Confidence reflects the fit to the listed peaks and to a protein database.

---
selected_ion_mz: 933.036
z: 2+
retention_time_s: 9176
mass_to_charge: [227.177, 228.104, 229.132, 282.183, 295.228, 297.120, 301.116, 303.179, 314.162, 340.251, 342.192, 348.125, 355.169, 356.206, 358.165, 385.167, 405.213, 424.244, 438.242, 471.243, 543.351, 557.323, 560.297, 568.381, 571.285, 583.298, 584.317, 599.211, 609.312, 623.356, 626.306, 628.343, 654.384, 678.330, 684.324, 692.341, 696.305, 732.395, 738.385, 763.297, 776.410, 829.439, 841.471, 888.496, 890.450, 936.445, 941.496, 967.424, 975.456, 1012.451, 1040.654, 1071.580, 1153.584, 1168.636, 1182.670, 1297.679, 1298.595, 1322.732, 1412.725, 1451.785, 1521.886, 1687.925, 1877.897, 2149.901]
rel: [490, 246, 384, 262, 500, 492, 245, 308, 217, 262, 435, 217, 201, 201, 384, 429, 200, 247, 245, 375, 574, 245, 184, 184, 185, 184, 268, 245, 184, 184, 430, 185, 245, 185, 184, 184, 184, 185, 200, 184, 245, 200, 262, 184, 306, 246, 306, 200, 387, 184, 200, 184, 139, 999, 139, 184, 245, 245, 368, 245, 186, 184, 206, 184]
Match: LLILDEPTEGIQPSVIK
ID confidence: 0.90
Calculated mass: 1864.0557 Da
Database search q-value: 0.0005
Residues the ladder does not order: P7-Q12, P13-K17
Peak labels:
b2 227.177
y5 543.351
b5 568.381
y6-NH3 654.384
y11 1168.636
y12 1297.679
b12 1322.732
y13 1412.725

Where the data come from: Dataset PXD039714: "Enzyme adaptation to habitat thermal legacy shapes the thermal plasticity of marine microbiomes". Experimental condition: organism: marine sediment microbial community; material: marine sediment proteome. Digested with trypsin. MS used: TripleTOF 5600.